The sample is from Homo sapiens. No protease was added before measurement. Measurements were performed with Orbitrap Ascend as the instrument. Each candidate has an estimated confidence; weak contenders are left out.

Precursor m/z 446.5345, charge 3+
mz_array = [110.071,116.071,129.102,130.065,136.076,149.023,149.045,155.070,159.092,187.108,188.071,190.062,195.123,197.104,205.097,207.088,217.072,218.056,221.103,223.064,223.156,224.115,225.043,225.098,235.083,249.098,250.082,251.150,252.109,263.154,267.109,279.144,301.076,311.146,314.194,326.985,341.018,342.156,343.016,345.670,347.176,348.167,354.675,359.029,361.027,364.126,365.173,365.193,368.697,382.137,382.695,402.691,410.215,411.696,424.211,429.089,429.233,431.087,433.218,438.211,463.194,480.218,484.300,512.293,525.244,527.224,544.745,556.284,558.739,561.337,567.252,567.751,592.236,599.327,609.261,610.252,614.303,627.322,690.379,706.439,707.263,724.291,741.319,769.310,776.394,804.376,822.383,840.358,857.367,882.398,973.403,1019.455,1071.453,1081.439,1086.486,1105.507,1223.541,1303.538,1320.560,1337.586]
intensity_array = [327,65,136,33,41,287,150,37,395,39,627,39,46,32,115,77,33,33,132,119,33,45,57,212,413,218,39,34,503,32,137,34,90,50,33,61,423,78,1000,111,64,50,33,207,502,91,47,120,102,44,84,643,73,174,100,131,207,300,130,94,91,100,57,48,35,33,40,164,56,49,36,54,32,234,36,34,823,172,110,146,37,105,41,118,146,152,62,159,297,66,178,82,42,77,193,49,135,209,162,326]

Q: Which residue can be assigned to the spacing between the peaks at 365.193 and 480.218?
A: A difference of 115.025 is observed; it matches aspartate (D), residue mass 115.027.

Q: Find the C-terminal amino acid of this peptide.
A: Tryptophan [W].

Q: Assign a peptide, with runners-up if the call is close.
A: {"NHIDEDGKSHW": 0.99}

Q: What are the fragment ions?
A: 205.097 is y1; 342.156 is y2; 279.144 is y4^2+; 614.303 is y5; 365.173 is y6^2+; 973.403 is y8; 1086.486 is y9; 1223.541 is y10; 252.109 is b2; 365.193 is b3; 480.218 is b4; 609.261 is b5; 724.291 is b6; 567.252 is b10^2+; 840.358 is y7-18; 235.083 is b2-17; 348.167 is b3-17; 463.194 is b4-17; 592.236 is b5-17; 707.263 is b6-17; 558.739 is b10-17^2+; 224.115 is a2; 1337.586 is precursor; 410.215 is int GKSH; 110.071 is imm. H; 159.092 is imm. W

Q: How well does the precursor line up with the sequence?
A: +1.5 ppm, based on a calculated m/z of 446.5338.